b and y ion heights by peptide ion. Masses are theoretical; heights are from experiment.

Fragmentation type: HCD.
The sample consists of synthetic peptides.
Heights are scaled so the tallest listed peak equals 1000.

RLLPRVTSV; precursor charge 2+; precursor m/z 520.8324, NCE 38
[118.086, 240] [y1]
[205.118, 640] [y2]
[270.192, 140] [b2]
[306.166, 90] [y3]
[318.719, 660] [b5(2+)]
[368.253, 60] [b6(2+)]
[383.277, 1000] [b3]
[418.777, 160] [b7(2+)]
[442.782, 20] [y8(2+)]
[462.293, 280] [b8(2+)]
[480.329, 120] [b4]
[561.336, 50] [y5]
[636.430, 10] [b5]
[658.388, 750] [y6]
[771.472, 520] [y7]
[836.547, 20] [b7]
[884.556, 590] [y8]

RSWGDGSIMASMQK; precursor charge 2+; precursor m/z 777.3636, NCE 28
[147.113, 600] [y1]
[275.171, 590] [y2]
[406.212, 340] [y3]
[493.244, 540] [y4]
[531.245, 230] [b10(2+)]
[564.281, 280] [y5]
[574.761, 140] [b11(2+)]
[602.268, 990] [b5]
[695.321, 320] [y6]
[746.322, 190] [b7]
[859.406, 670] [b8]
[952.459, 390] [y9]
[990.446, 370] [b9]
[1061.483, 640] [b10]
[1148.515, 680] [b11]
[1279.556, 1000] [b12]
[1407.614, 570] [b13]

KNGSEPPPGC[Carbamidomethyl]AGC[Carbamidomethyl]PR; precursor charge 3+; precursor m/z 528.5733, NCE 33
[175.119, 100] [y1]
[272.172, 120] [y2]
[300.167, 40] [b3]
[307.151, 150] [b6(2+)]
[355.677, 130] [b7(2+)]
[404.203, 40] [b8(2+)]
[432.202, 70] [y3]
[437.687, 100] [y8(2+)]
[486.213, 350] [y9(2+)]
[489.224, 350] [y4]
[516.241, 720] [b5]
[534.739, 130] [y10(2+)]
[560.261, 350] [y5]
[613.294, 510] [b6]
[710.347, 60] [b7]
[720.292, 200] [y6]
[777.313, 500] [y7]
[864.421, 80] [b9]
[874.366, 1000] [y8]
[971.419, 90] [y9]

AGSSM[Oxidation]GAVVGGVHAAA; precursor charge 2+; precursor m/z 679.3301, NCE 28
[129.066, 40] [b2]
[161.092, 10] [y2]
[216.098, 60] [b3]
[232.129, 30] [y3]
[303.130, 60] [b4]
[369.188, 330] [y4]
[450.165, 200] [b5]
[468.257, 40] [y5]
[507.187, 60] [b6]
[525.278, 160] [y6]
[528.269, 120] [y12(2+)]
[563.769, 260] [b13(2+)]
[571.785, 170] [y13(2+)]
[578.224, 180] [b7]
[582.299, 1000] [y7]
[599.288, 250] [b14(2+)]
[615.301, 100] [y14(2+)]
[634.806, 270] [b15(2+)]
[643.812, 60] [y15(2+)]
[677.292, 240] [b8]
[681.368, 860] [y8]
[776.361, 170] [b9]
[780.436, 570] [y9]
[833.382, 30] [b10]
[851.473, 160] [y10]
[908.495, 620] [y11]
[989.472, 40] [b12]
[1055.530, 150] [y12]
[1126.531, 20] [b13]
[1142.562, 30] [y13]

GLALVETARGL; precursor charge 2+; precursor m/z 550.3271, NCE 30
[132.102, 470] [y1]
[171.113, 370] [b2]
[189.123, 110] [y2]
[242.150, 890] [b3]
[345.224, 40] [y3]
[355.234, 210] [b4]
[416.262, 90] [y4]
[454.302, 70] [b5]
[517.309, 340] [y5]
[646.352, 1000] [y6]
[745.420, 970] [y7]
[755.430, 120] [b8]
[858.504, 280] [y8]
[929.541, 250] [y9]

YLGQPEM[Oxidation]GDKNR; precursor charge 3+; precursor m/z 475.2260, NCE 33
[175.119, 31] [y1]
[277.155, 122] [b2]
[289.162, 20] [y2]
[334.176, 20] [b3]
[368.674, 61] [y6(2+)]
[417.257, 112] [y3]
[433.195, 41] [y7(2+)]
[481.722, 1000] [y8(2+)]
[574.262, 143] [y10(2+)]
[589.305, 102] [y5]
[630.804, 51] [y11(2+)]
[736.341, 102] [y6]
[865.383, 51] [y7]
[962.436, 316] [y8]

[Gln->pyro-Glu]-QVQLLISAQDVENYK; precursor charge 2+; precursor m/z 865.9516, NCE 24
[147.113, 50] [y1]
[310.176, 70] [y2]
[339.166, 390] [b3]
[424.219, 40] [y3]
[452.250, 820] [b4]
[553.262, 100] [y4]
[565.334, 950] [b5]
[583.788, 20] [y10(2+)]
[640.330, 20] [y11(2+)]
[652.330, 40] [y5]
[678.419, 370] [b6]
[696.872, 20] [y12(2+)]
[760.901, 20] [y13(2+)]
[765.451, 70] [b7]
[767.357, 90] [y6]
[895.416, 160] [y7]
[966.453, 210] [y8]
[1053.485, 1000] [y9]
[1079.573, 10] [b10]
[1166.569, 610] [y10]
[1178.642, 20] [b11]
[1279.653, 170] [y11]
[1584.790, 30] [b14]

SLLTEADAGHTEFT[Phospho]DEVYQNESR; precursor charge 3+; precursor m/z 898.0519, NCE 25
[175.119, 90] [y1]
[201.123, 400] [b2]
[262.151, 120] [y2]
[314.207, 250] [b3]
[415.255, 130] [b4]
[505.237, 170] [y4]
[633.295, 240] [y5]
[796.358, 1000] [y6]
[834.843, 170] [b15(2+)]
[895.427, 220] [y7]
[899.364, 310] [b16(2+)]
[981.897, 150] [y16(2+)]
[1024.469, 150] [y8]
[1039.410, 170] [y17(2+)]
[1074.929, 230] [y18(2+)]
[1139.450, 340] [y19(2+)]
[1189.974, 530] [y20(2+)]
[1225.570, 400] [b12]

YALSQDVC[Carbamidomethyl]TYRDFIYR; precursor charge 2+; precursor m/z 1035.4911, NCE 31
[175.119, 390] [y1]
[235.108, 270] [b2]
[338.182, 90] [y2]
[348.192, 40] [b3]
[435.224, 30] [b4]
[451.266, 50] [y3]
[598.335, 580] [y4]
[678.309, 50] [b6]
[679.314, 30] [b11(2+)]
[696.840, 1000] [y10(2+)]
[713.362, 70] [y5]
[754.354, 60] [y11(2+)]
[818.383, 40] [y12(2+)]
[861.899, 40] [y13(2+)]
[869.463, 30] [y6]
[918.441, 30] [y14(2+)]
[953.959, 40] [y15(2+)]
[1133.574, 30] [y8]
[1293.604, 20] [y9]
[1357.620, 50] [b11]
[1472.647, 270] [b12]
[1619.716, 60] [b13]
[1732.800, 40] [b14]
[1895.863, 50] [b15]

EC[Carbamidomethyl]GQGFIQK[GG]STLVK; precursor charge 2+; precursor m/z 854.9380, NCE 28
[147.113, 380] [y1]
[246.181, 360] [y2]
[290.081, 270] [b2]
[347.102, 80] [b3]
[359.265, 190] [y3]
[460.313, 240] [y4]
[475.161, 120] [b4]
[547.345, 540] [y5]
[617.861, 140] [y10(2+)]
[679.250, 170] [b6]
[681.891, 70] [y11(2+)]
[710.401, 300] [y12(2+)]
[789.483, 570] [y6]
[792.334, 160] [b7]
[917.541, 940] [y7]
[1030.625, 870] [y8]
[1177.694, 340] [y9]
[1234.715, 1000] [y10]
[1362.774, 70] [y11]
[1419.795, 300] [y12]
[1562.763, 60] [b13]

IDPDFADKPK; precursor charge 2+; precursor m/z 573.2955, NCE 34
[147.113, 150] [y1]
[229.118, 190] [b2]
[244.166, 180] [y2]
[372.261, 110] [y3]
[459.240, 1000] [y8(2+)]
[487.287, 80] [y4]
[516.753, 180] [y9(2+)]
[558.325, 170] [y5]
[705.393, 320] [y6]
[820.420, 310] [y7]
[917.473, 340] [y8]
[1032.500, 50] [y9]

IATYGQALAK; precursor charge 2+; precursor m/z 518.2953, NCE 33
[147.113, 210] [y1]
[185.128, 680] [b2]
[218.150, 230] [y2]
[286.176, 160] [b3]
[331.234, 210] [y3]
[375.711, 80] [y7(2+)]
[402.271, 240] [y4]
[426.235, 30] [y8(2+)]
[506.261, 10] [b5]
[530.330, 90] [y5]
[587.351, 1000] [y6]
[634.320, 50] [b6]
[705.357, 70] [b7]
[750.414, 530] [y7]
[851.462, 760] [y8]
[922.499, 430] [y9]

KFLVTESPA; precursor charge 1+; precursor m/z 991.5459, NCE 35
[187.108, 760] [y2]
[274.140, 350] [y3]
[276.171, 340] [b2]
[389.255, 640] [b3]
[488.323, 1000] [b4]
[504.230, 30] [y5]
[589.371, 290] [b5]
[603.298, 30] [y6]
[716.383, 20] [y7]
[718.413, 540] [b6]
[805.445, 860] [b7]
[902.498, 50] [b8]